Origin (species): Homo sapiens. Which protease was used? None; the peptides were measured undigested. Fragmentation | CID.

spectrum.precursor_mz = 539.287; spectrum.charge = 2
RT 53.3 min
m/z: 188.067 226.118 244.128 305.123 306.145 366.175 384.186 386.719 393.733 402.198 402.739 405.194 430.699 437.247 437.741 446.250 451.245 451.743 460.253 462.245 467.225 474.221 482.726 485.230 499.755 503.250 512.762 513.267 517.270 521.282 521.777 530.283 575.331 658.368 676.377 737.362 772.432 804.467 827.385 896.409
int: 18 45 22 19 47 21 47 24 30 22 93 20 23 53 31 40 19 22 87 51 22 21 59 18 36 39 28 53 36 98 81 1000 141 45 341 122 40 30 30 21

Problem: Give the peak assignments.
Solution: 244.128 DK internal, 306.145 y2, 384.186 b4-H2O, 386.719 b7++, 393.733 y6-H2O++, 402.198 b4, 402.739 y6++, 437.247 b8++, 451.245 y7-H2O++, 451.743 y7-NH3++, 460.253 y7++, 462.245 y3, 485.230 b5-H2O, 503.250 b5, 530.283 p-H2O++, 575.331 y4, 658.368 y5-H2O, 676.377 y5, 772.432 b7, 804.467 y6

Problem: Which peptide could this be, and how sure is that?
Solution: GTDKTLRTW
ID confidence: secure, 99%
Competing matches: -

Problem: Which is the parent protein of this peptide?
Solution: p21-activated protein kinase-interacting protein 1 (PAK1IP1, Q9NWT1), residues 142 to 150.